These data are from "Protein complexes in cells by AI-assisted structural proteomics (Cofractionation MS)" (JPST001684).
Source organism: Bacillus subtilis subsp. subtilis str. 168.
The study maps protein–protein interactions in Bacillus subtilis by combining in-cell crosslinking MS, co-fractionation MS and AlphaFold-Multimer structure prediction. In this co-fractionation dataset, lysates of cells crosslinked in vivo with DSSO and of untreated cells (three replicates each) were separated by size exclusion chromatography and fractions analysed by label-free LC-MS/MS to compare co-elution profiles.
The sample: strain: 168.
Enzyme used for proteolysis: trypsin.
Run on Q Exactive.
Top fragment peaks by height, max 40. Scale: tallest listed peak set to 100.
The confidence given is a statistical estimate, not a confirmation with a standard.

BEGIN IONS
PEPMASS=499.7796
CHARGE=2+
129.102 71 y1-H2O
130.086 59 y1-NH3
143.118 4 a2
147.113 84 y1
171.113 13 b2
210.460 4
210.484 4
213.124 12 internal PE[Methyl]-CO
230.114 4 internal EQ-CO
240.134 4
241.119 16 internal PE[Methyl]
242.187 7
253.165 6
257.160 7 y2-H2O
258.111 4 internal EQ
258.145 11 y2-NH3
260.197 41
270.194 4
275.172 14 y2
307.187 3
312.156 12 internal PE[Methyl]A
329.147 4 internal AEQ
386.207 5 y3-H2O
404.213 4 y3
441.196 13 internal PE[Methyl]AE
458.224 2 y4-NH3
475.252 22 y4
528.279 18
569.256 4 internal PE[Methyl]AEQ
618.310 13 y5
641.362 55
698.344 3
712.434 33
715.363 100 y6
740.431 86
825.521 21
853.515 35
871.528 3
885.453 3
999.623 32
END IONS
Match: LGIPE[Methyl]AEQK
Confidence in the match: fairly high
Modifications: methylation on E5 | Chemical formula: C44H75N11O15 | Monoisotopic mass: 997.5444 Da | Precursor error: +0.2 ppm | Share of listed intensity explained: 57% | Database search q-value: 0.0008 | Protein's organism: Bacillus subtilis | Precursor neutral mass: 997.545 Da | Residues the ladder does not order: L1-G2